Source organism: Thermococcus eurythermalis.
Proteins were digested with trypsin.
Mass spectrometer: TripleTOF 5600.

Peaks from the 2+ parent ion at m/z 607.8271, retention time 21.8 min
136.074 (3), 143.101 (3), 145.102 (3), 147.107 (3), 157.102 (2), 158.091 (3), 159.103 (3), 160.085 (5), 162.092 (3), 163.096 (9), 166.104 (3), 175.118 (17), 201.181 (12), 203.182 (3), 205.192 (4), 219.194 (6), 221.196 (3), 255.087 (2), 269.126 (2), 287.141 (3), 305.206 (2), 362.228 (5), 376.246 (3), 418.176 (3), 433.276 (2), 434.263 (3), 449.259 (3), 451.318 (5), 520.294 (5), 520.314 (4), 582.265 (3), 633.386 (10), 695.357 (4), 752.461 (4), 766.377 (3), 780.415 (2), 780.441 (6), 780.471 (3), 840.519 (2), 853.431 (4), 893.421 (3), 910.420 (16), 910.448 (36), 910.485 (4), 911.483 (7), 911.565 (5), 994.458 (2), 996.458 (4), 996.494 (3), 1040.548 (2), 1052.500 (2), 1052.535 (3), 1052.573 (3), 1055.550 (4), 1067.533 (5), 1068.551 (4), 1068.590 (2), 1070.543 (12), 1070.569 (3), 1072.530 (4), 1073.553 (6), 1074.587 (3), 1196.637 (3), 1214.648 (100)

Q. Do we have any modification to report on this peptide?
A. Yes, it bears an iTRAQ 8-plex tag on the N-terminus.

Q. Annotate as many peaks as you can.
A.
175.118 → y1
582.265 → y4
695.357 → y5
766.377 → y6
853.431 → y7
362.228 → b1
449.259 → b2
520.294 → b3
633.386 → b4
780.441 → b5
911.483 → b6
1040.548 → b7
158.091 → y1-NH3
418.176 → y3-NH3

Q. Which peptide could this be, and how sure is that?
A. (itraq8)-GSALFMER
Match confidence: 0.99

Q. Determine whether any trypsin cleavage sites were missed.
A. Missed sites: 0.

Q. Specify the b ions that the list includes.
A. b1, b2, b3, b4, b5, b6 and b7.

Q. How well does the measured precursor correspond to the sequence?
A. Calculated m/z: 607.8289; error: -2.9 ppm.

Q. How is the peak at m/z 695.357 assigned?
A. The peak at m/z 695.357 is the ion y5, which here means the last 5 residues (LFMER), charge 1+.